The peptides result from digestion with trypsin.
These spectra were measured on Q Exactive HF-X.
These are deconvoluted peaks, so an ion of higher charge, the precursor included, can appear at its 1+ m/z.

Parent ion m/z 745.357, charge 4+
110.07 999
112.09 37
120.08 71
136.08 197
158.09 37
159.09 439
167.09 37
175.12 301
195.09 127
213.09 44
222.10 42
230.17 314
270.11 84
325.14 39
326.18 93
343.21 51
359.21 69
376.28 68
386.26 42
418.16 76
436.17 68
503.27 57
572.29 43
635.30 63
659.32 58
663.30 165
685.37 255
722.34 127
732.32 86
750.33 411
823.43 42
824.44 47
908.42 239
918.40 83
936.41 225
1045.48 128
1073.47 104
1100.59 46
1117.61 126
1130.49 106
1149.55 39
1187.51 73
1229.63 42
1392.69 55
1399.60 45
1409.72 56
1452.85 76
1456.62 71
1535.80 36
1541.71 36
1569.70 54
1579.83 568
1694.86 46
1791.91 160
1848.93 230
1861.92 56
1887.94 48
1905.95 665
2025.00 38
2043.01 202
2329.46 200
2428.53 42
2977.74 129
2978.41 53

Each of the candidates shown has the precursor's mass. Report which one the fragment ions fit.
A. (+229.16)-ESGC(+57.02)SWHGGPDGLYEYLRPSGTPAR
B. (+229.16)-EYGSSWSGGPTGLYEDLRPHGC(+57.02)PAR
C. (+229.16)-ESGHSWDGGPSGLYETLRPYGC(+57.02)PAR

A
b and y ions that find a matching peak: 22 for A, 3 for B and 4 for C.

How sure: 99%
Peak labels: y1 at 175.12, y3 at 343.21, y7 at 685.37, y10 at 1117.61, y12 at 1409.72, y14 at 1579.83, y15 at 1694.86, y16 at 1791.91, y17 at 1848.93, y18 at 1905.95, y19 at 2043.01, b1 at 359.21, b3 at 503.27, b4 at 663.30, b5 at 750.33, b6 at 936.41, b7 at 1073.47, b8 at 1130.49, b9 at 1187.51, b11 at 1399.60, b12 at 1456.62, b13 at 1569.70, y1-NH3 at 158.09, y3-NH3 at 326.18, y8-NH3 at 824.44, y10-NH3 at 1100.59, y11-NH3 at 1229.63, y12-NH3 at 1392.69, y18-H2O at 1887.94, y19-H2O at 2025.00, y21-H2O++ at 1149.55, b5-H2O at 732.32, b6-H2O at 918.40, a4 at 635.30, a5 at 722.34, a6 at 908.42, a7 at 1045.48, a13 at 1541.71, prec at 2978.41, internal-HG-CO at 167.09, internal-HG at 195.09, internal-PD at 213.09, internal-GPD at 270.11, Imm-H at 110.07, Imm-R-NH3 at 112.09, Imm-Y at 136.08, Imm-W at 159.09, cleaved tag at 230.17